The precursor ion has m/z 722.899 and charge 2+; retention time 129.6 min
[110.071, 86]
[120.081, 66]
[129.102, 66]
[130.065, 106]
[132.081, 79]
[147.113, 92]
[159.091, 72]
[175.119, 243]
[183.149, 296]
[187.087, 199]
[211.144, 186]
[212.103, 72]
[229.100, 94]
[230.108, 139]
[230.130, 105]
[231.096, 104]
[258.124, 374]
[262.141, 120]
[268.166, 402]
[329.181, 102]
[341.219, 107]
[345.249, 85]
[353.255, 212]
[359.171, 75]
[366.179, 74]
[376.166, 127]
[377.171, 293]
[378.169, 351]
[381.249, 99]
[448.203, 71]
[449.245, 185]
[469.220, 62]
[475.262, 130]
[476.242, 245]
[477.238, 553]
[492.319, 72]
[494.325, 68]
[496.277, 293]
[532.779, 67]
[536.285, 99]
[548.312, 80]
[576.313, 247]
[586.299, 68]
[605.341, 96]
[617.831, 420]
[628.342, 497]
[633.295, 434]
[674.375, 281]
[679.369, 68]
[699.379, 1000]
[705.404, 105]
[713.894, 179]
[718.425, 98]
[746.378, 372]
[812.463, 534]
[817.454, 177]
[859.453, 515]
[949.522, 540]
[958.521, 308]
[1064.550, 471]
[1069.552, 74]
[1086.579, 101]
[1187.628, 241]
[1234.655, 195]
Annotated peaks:
- y1+, 175.119
- y5+, 628.342
- y6+, 699.379
- y7+, 812.463
- y8+, 949.522
- y8++, 475.262
- y9+, 1064.550
- y9++, 532.779
- y11+, 1234.655
- y11++, 617.831
- y12++, 674.375
- b2+, 211.144
- b3+, 268.166
- b4+, 381.249
- b5+, 496.277
- b8+, 817.454
- a2+, 183.149
- a4+, 353.255
- p-H2O++, 713.894
- internal PN, 212.103
- internal IDH, 366.179
- immonium H, 110.071
Proposed sequence: PLGIDHIAPNIER
P(correct): 0.99
Modifications: none | Formula: C64H105N19O19 | Monoisotopic mass: 1443.7834 Da | Share of listed intensity explained: 48% | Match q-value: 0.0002 | Protein: Heterogeneous nuclear ribonucleoprotein M (HNRNPM, A0A8V1AIA0) | Position in protein: 508-520 | Protein's organism: Gallus gallus | Peptide ends: one end was not made by the enzyme

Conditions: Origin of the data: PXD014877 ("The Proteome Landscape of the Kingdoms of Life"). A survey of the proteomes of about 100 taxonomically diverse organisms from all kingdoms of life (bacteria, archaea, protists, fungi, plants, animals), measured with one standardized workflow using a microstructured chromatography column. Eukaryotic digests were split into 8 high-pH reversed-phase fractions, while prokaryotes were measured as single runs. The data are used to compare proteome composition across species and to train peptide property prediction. Sample details: organism: Gallus gallus; fraction: high-pH fraction 7. The digesting enzyme was trypsin. Fragmentation was carried out by HCD, with Q Exactive as the instrument.